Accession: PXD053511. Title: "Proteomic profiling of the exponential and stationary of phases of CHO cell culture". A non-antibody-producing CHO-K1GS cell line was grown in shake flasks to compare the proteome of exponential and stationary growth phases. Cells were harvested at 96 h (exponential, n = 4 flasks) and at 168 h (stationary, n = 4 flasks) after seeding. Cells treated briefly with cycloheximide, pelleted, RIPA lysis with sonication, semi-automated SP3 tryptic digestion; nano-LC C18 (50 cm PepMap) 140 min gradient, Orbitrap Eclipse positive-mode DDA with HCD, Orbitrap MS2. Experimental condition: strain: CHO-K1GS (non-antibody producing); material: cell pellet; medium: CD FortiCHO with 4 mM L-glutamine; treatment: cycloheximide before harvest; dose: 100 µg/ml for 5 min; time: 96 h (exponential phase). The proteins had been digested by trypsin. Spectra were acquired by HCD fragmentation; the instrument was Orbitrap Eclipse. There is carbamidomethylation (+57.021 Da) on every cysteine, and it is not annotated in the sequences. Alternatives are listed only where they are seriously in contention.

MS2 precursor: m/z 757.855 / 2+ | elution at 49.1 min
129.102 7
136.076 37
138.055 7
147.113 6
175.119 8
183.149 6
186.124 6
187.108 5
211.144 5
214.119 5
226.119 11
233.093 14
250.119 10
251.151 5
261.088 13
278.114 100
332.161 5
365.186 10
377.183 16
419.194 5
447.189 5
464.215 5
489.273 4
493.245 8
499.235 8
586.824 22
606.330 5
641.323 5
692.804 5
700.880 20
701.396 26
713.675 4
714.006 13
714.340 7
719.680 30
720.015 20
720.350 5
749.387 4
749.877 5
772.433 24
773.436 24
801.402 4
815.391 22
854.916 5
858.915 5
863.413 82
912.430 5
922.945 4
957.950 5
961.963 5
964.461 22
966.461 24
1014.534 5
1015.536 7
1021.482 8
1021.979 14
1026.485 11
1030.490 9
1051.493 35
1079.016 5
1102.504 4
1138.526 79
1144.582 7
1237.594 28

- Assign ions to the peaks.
  y1 +K = 147.11; y3 +SM = 365.19; y4 +Q = 493.25; y5 +L = 606.33; y7 +PC = 863.41; y8 +T = 964.46; y9 +S = 1051.49; y10 +S = 1138.53; y11 +V = 1237.59; b2 +YN = 278.11; b3 +V = 377.18; b4 +S = 464.22; y1-H2O = 129.10; b2-NH3 = 261.09; b4-NH3 = 447.19; a2 = 250.12; internal NV-CO = 186.12; internal VS = 187.11; internal NV = 214.12; internal PCLQ = 499.24; imm Y = 136.08

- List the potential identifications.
    YNVSSTPCLQSMK (confidence 0.99)

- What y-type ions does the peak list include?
  y1, y3, y4, y5, y7, y8, y9, y10 and y11.

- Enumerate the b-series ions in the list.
  b2, b3 and b4.